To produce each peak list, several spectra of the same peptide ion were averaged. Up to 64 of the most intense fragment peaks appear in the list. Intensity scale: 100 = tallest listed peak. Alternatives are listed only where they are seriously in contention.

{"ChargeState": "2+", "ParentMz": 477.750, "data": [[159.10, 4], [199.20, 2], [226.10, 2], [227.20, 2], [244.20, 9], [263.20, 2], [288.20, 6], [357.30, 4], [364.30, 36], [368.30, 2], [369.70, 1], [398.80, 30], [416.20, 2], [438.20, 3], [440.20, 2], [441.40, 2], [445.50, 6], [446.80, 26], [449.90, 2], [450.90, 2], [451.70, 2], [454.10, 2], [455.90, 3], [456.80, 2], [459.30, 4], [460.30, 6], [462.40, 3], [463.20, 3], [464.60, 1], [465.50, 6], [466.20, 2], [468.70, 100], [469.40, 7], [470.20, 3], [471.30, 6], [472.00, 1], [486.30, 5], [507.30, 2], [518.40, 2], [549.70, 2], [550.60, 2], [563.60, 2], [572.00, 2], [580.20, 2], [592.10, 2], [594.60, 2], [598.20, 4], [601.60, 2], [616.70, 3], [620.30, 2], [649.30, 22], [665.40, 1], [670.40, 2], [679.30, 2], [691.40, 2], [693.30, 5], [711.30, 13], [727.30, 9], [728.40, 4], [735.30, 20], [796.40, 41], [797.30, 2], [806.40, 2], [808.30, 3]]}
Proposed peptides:
* GTFYEIPK (prob. 0.99)
PTMs: none
Molecular formula: C46H67N9O13
Monoisotopic mass: 953.4858 Da
Explained intensity: 55%
Backbone bonds with an ion: 6 of 7
Protein: Uncharacterized protein PB2B4.07 (SPAPB2B4.07, Q9HDW4)
Residues: 108-115
Species: Schizosaccharomyces pombe
Marked peaks: 159.10: b2, 227.20: y2-NH3, 244.20: y2, 288.20: b3-H2O, 357.30: y3, 398.80: y6 2+, 468.70: precursor-H2O 2+, 486.30: y4, 580.20: b5-H2O, 598.20: b5, 649.30: y5, 693.30: b6-H2O, 711.30: b6, 796.40: y6, 797.30: y6 iso1, 808.30: b7

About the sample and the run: Biological source: Schizosaccharomyces pombe. The technique used to fragment the peptides was CID. Fragment masses are of low resolution, good to about 0.5 m/z.